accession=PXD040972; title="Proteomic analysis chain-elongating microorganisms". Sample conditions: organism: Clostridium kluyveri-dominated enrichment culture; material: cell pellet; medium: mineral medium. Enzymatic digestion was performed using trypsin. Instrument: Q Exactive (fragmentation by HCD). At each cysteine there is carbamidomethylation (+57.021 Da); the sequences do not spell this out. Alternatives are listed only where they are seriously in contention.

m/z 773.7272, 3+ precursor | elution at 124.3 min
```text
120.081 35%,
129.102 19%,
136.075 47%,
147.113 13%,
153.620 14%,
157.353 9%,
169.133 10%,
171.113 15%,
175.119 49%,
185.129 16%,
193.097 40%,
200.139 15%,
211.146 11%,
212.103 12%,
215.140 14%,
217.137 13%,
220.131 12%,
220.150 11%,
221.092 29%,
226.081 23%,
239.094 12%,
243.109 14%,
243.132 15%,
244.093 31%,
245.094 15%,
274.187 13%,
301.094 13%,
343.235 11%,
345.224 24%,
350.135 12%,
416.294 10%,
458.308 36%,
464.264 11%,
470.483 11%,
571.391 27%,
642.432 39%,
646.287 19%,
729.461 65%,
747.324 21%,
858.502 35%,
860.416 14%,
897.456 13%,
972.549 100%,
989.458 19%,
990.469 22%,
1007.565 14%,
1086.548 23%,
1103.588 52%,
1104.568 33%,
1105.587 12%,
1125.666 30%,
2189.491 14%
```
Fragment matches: 972.549 = y9, 729.461 = y7, 1103.588 = y10, 175.119 = y1, 642.432 = y6, 458.308 = y4, 120.081 = immonium F, 858.502 = y8, 244.093 = int. EN, 571.391 = y5, 345.224 = y3, 226.081 = int. EN-H2O, 990.469 = b10 isotope, 747.324 = b8, 989.458 = b10, 185.129 = int. AL, 243.132 = int. LE, 171.113 = a2, 860.416 = b9, 215.140 = int. LE-CO, 274.187 = y2
Peptide candidates:
#1 TPGFTGADLENLMNESALLAVR [0.99]
Chemical formula: C100H163N27O34S
Theoretical neutral mass: 2318.1576 Da
Share of listed intensity explained: 56%
Neutral mass: 2318.160 Da